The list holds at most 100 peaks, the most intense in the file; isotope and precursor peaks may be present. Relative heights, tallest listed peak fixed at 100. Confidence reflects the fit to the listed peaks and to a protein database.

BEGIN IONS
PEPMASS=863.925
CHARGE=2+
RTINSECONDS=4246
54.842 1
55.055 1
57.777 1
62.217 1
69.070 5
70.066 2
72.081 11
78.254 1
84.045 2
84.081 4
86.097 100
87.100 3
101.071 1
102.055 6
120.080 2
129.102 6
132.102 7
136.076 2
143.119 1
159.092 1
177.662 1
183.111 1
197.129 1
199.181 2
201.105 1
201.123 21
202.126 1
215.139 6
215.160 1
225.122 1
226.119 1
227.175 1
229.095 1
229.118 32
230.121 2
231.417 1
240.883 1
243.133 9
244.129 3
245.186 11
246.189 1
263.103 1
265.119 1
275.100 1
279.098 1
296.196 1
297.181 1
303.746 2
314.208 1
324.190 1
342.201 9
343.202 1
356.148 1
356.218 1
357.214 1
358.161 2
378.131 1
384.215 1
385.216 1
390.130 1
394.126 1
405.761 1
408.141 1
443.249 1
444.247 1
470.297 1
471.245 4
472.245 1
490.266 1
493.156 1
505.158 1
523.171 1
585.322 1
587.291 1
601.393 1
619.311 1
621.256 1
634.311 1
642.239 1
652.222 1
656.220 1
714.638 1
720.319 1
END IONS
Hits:
1) DLIEYDDFDKVEIL (75%)
2) another sequence or form (25%)
Precursor neutral mass: 1725.835 Da
Ions assigned:
mz,ion
86.097,imm(L/I)
229.118,b_2
201.123,a_2
72.081,imm(V)
245.186,y_2
342.201,b_3
243.133,int. IE
132.102,y_1
215.139,int. IE-CO
102.055,imm(E)
84.081,imm(K-NH3)
471.245,b_4
87.100,imm(L/I)+i
244.129,int. DK
230.121,b_2+i
84.045,imm(E-H2O)
120.080,imm(F)
136.076,imm(Y)
493.156,int. DDFD
343.202,b_3+i
390.130,int. EYD-H2O
408.141,int. EYD
394.126,int. YDD
227.175,y_2-H2O
324.190,b_3-H2O
601.393,y_5
202.126,a_2+i
314.208,a_3
472.245,b_4+i
263.103,int. DF
357.214,int. KVE
443.249,a_4
279.098,int. YD
246.189,y_2+i
378.131,int. DDF
470.297,int. KVEI
634.311,b_5
490.266,int. FDKV
225.122,int. IE-H2O
356.218,y_3-H2O

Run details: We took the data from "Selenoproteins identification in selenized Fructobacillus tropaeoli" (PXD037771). This one is from Fructobacillus tropaeoli. Conditions of this sample: strain: CRL 2034; material: cell-free extract; medium: MRSf; time: 24 h growth; extract: size-exclusion chromatography selenium peak fraction, trypsin digest. Proteins were subjected to digestion with trypsin. The peptide ions were fragmented by HCD; the mass spectrometer was Q Exactive HF.